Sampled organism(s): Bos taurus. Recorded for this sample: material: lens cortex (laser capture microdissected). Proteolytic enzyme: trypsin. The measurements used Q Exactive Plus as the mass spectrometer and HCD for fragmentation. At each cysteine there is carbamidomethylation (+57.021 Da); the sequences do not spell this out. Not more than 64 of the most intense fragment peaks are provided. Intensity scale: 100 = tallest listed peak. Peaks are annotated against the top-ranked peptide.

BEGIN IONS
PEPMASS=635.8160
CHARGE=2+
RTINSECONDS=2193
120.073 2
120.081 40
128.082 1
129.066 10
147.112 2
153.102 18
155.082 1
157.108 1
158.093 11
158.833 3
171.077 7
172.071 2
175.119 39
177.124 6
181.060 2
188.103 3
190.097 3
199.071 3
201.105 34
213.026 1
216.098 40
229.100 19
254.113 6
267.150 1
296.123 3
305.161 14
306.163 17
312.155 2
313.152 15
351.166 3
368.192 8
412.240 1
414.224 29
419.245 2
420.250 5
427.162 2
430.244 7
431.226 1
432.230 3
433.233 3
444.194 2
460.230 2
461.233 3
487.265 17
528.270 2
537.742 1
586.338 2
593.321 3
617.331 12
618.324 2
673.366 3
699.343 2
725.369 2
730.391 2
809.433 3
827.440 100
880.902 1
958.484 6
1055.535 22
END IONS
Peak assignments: y1 147.112, y3 430.244, y4 487.265, y5 586.338, y6 673.366, y7 730.391, y8 827.440, y8^2 414.224, y9 958.484, y10 1055.535, y10^2 528.270, b2 216.098, b3 313.152, b4 444.194, y8-H2O 809.433, b2-NH3 199.071, b3-NH3 296.123, b4-NH3 427.162, a2 188.103, internal-PG 155.082, internal-PM-CO 201.105, internal-PM 229.100
Assignment: TNPMPGSVGPWK (confidence 99%)
Mods: none
Formula: C57H87N15O16S
Intensity explained: 57%
Backbone bonds with an ion: 9 of 11
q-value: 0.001
Species: Bos taurus
Termini: one end was not made by the enzyme